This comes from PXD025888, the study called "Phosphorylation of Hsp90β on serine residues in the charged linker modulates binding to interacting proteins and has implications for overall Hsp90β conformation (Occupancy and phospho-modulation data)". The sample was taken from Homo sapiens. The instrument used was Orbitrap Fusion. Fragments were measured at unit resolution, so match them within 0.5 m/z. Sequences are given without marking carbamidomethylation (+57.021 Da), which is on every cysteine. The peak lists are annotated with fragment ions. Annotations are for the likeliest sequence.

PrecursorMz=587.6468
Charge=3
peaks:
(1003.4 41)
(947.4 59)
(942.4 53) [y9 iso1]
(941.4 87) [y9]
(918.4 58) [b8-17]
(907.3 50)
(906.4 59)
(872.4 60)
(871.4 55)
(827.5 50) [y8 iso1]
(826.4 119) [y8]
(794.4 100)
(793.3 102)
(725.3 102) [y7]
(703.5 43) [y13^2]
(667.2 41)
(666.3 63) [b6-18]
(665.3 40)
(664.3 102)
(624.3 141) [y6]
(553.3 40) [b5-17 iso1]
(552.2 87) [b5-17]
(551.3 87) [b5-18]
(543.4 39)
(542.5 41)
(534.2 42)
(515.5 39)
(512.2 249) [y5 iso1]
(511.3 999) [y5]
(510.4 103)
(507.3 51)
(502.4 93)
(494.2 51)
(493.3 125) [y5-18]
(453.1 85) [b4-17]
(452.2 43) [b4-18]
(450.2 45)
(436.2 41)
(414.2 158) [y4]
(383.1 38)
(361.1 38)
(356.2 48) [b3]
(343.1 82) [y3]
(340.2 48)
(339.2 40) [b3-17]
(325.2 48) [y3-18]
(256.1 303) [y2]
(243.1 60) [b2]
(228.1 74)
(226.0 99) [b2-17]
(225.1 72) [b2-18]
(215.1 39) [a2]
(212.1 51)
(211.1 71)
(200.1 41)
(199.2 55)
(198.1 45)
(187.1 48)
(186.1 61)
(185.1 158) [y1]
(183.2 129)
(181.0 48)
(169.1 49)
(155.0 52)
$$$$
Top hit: QNLNVDK[Label:13C(6)15N(2)]DTTLPASAR[Label:13C(6)15N(4)]
Probability: 99%
Not ruled out: none
Mods: a heavy SILAC label on K7 and a heavy SILAC label on R16; Chemical formula: C60[13C]12H123N17[15N]6O27; Theoretical neutral mass: 1759.9183 Da; Mass error: +0.1 ppm; Intensity explained: 63%; Backbone bonds with an ion: 11 of 15; Organism: Homo sapiens; Precursor neutral mass: 1759.919 Da